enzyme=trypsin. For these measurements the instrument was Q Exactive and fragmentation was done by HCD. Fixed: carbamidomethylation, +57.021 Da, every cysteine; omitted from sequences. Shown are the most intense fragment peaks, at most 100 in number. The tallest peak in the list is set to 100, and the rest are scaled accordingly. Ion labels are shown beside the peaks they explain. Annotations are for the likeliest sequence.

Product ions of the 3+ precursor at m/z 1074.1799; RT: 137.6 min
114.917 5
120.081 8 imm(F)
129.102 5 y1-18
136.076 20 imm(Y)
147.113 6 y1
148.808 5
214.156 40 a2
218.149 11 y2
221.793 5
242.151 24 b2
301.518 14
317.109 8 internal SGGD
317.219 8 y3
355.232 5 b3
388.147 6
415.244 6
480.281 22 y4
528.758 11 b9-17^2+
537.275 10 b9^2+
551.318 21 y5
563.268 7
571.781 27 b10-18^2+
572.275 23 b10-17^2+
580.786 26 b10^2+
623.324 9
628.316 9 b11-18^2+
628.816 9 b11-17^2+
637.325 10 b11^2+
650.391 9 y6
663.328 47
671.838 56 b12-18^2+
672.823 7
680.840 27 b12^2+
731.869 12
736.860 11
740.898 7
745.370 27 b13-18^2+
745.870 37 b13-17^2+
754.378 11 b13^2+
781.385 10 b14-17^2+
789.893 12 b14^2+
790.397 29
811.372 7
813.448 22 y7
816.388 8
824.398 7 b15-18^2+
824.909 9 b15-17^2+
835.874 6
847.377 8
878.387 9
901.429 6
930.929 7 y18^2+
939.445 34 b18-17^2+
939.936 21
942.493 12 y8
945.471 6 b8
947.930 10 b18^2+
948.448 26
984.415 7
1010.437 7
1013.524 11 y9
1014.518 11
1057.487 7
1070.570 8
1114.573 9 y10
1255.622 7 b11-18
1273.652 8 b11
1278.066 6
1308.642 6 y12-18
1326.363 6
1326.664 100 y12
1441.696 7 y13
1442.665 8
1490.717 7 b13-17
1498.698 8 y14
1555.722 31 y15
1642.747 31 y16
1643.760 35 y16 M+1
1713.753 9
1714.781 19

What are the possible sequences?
{"QIIANHHMQSISFASGGDPDTAEYVAYVAK": "99%"}

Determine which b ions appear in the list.
b2, b3, b8, b9, b10, b11, b12, b13, b14 and b18.

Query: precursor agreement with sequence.
The expected m/z is 1074.1838, making the error -3.6 ppm.

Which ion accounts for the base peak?
What appears at m/z 1326.664 is y12, namely the last 12 residues (PDTAEYVAYVAK), charge 1+.